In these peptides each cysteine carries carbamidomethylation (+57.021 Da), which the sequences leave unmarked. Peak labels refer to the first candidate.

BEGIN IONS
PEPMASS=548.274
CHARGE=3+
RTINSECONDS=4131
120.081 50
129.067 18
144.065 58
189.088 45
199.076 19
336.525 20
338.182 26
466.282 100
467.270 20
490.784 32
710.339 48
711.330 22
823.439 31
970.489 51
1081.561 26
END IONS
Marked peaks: 466.282 is y3 | 710.339 is y5 | 823.439 is y6 | 970.489 is y7 | 189.088 is a2 | 120.081 is imm(F)
Proposed peptide: DTNTLQFIEDYRK, probability 90%
PTMs: none; Chemical formula: C72H111N19O25; Theoretical neutral mass: 1641.7999 Da; Explained intensity: 57%; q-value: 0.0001; Precursor neutral mass: 1641.800 Da

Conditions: Species in the dataset: Streptococcus pneumoniae TIGR4 and Streptococcus pneumoniae D39. Cell lysates of Streptococcus pneumoniae strains TIGR4, a TIGR4 prp deletion mutant and D39 were fractionated by size-exclusion chromatography to identify an unknown protease. Protein bands from SDS-PAGE of the collected fractions were excised and identified by LC-MS/MS. Sample details: strain: TIGR4; genotype: wild type; material: cell lysate; extract: size-exclusion fractions 4-5, >10 kDa, SDS-PAGE band. Enzyme: trypsin. Data acquired on Q Exactive HF.